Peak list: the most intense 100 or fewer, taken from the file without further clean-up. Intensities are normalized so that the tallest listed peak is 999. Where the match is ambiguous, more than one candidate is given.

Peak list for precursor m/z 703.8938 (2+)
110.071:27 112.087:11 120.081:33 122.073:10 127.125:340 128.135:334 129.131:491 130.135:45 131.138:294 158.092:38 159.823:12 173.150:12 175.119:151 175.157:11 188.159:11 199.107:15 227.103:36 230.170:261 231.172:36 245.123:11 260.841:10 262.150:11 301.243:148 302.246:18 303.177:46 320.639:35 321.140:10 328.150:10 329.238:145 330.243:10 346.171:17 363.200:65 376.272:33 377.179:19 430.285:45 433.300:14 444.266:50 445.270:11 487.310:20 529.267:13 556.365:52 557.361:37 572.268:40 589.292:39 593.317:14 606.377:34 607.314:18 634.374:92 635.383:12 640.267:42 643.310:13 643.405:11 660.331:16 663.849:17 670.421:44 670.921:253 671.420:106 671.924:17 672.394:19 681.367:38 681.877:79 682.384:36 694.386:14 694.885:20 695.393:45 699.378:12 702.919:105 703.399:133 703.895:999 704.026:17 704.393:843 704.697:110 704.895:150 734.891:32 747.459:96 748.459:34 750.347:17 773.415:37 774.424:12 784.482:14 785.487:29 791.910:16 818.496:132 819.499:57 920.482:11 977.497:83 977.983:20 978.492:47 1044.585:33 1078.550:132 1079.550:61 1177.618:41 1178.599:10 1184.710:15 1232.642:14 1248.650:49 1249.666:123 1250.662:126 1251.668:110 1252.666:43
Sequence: (+229.16)-VTGFLAPETSR (confidence 99%)
Monoisotopic mass: 1405.7768 Da | Intensity explained: 72%
Identified fragments: p++ at 703.895, p++ isotope at 704.393, reporter at 129.131, reporter at 127.125, reporter at 128.135, reporter at 131.138, cleaved tag at 230.170, y1 at 175.119, p++ 2nd isotope at 704.895, a1 at 301.243, b1 at 329.238, b6 at 818.496, y10 at 1078.550, b5 at 747.459, b4 at 634.374, y9 at 977.497, y3 at 363.200, y10 isotope at 1079.550, b6 isotope at 819.499, y9 isotope at 978.492, b2 at 430.285, reporter at 130.135, y5-NH3 at 572.268, y5 at 589.292, y1-NH3 at 158.092, y7 at 773.415, int(PE) at 227.103, cleaved tag isotope at 231.172, b5 isotope at 748.459, a4 at 606.377, b8 at 1044.585, immonium F at 120.081, b3 at 487.310, p-H2O++ at 694.885, a1 isotope at 302.246, y3-NH3 at 346.171, y6 at 660.331, int(PE-CO) at 199.107, b4 isotope at 635.383, y7 isotope at 774.424, y8 at 920.482, immonium R-NH3 at 112.087, y2-NH3 at 245.123, y2 at 262.150, int(PET) at 328.150, b1 isotope at 330.243

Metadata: Taxonomy: Qipengyuania flava. Recorded for this sample: strain: 21-3; genome: CP032228; material: cells; genotype: wild type; medium: 2216E marine broth in artificial seawater. The digest was prepared with trypsin. Fragment spectra were generated by HCD and measured on Q Exactive Plus.